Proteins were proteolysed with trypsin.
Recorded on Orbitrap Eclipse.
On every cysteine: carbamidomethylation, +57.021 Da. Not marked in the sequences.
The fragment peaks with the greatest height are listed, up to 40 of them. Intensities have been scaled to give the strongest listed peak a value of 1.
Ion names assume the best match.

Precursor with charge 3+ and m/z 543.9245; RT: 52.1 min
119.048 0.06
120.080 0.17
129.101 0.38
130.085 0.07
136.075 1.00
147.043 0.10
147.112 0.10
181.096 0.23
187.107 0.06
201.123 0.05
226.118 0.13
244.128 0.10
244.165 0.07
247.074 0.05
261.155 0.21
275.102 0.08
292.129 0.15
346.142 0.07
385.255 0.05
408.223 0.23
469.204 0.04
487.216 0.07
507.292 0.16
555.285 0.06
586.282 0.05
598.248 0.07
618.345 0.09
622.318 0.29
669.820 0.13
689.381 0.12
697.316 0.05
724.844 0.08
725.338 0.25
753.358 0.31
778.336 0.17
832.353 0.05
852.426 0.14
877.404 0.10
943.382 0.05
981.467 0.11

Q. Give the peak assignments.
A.
136.075  Imm-Y
129.101  y1-H2O+
753.358  y6+
622.318  y5+
725.338  y12-NH3++
408.223  y3+
261.155  y2+
120.080  Imm-F
778.336  b6+
507.292  y4+
292.129  b2+
852.426  y7+
669.820  y11++
981.467  y8+
877.404  b7+
244.128  y2-NH3+
147.112  y1+
275.102  b2-NH3+
724.844  y12-H2O++
346.142  internal VMD
487.216  internal NDKE
130.085  y1-NH3+
555.285  y9++
247.074  internal MD

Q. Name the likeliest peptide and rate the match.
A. YQNDKEVMDVFNK [very high]